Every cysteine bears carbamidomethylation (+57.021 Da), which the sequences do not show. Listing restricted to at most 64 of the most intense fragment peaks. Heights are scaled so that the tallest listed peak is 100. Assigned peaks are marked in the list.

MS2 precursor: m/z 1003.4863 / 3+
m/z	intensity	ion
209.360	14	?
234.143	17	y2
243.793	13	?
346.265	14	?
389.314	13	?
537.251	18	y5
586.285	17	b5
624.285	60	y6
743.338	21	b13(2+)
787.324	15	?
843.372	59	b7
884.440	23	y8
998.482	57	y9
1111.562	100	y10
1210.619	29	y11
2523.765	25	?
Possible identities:
#1 GLHFMQEDSPTEIAELVINFLSSESSK, fairly confident
Elemental formula: C132H206N32O46S | Theoretical neutral mass: 3007.4485 Da | Share of listed intensity explained: 81% | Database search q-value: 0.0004 | Stretches of unproven order: G1-M5, Q6-E7, D8-I13, A14-L16, F20-L21, S23-S25, S26-K27

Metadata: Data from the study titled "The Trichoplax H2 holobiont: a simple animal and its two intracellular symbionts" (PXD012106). This sample is of Trichoplax sp. H2 origin. The sample: material: whole animals. Digestion was done with trypsin. Spectra were acquired by HCD fragmentation; the instrument was Q Exactive.